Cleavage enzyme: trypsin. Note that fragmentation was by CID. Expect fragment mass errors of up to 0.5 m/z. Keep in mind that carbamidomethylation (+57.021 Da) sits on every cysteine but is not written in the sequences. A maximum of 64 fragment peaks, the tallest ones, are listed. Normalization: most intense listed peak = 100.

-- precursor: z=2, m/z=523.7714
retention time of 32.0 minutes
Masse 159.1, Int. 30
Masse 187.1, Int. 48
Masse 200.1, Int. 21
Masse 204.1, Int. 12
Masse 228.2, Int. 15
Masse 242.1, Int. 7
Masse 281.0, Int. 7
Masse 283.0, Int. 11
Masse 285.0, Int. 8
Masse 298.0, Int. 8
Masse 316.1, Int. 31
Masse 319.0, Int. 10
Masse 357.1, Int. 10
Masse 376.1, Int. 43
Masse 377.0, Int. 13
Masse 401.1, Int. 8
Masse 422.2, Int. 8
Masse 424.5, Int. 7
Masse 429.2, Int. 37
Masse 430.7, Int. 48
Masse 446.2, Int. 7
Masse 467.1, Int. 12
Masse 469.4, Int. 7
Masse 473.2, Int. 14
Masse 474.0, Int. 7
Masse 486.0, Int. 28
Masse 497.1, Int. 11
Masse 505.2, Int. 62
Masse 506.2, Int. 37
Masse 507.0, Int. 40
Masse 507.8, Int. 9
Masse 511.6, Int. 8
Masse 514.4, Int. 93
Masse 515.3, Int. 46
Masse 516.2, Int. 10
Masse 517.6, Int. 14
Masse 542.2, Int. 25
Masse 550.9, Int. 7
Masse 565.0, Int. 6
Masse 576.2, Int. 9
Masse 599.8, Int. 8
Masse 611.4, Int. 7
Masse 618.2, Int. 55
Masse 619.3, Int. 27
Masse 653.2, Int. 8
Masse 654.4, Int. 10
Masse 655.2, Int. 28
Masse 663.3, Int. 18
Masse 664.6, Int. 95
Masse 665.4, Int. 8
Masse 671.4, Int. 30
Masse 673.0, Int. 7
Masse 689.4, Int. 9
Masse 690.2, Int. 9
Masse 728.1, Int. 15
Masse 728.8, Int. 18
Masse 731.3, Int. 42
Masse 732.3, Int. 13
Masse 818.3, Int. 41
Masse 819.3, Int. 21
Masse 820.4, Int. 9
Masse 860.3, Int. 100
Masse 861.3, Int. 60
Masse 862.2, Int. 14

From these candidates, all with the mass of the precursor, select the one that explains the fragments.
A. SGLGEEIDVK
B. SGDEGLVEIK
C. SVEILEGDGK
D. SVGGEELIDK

Option: C; peptide: SVEILEGDGK. How many b and y ions match? 2 for A, 1 for B, 14 for C and 3 for D.

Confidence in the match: very strong
Matched peaks: 159.1 a2; 187.1 b2; 204.1 y2; 298.0 b3-H2O; 316.1 b3; 319.0 y3; 376.1 y4; 377.0 y4 isotope; 429.2 b4; 430.7 y8 2+; 505.2 y5; 514.4 p-H2O 2+; 542.2 b5; 618.2 y6; 619.3 y6 isotope; 653.2 b6-H2O; 671.4 b6; 731.3 y7; 732.3 y7 isotope; 860.3 y8; 861.3 y8 isotope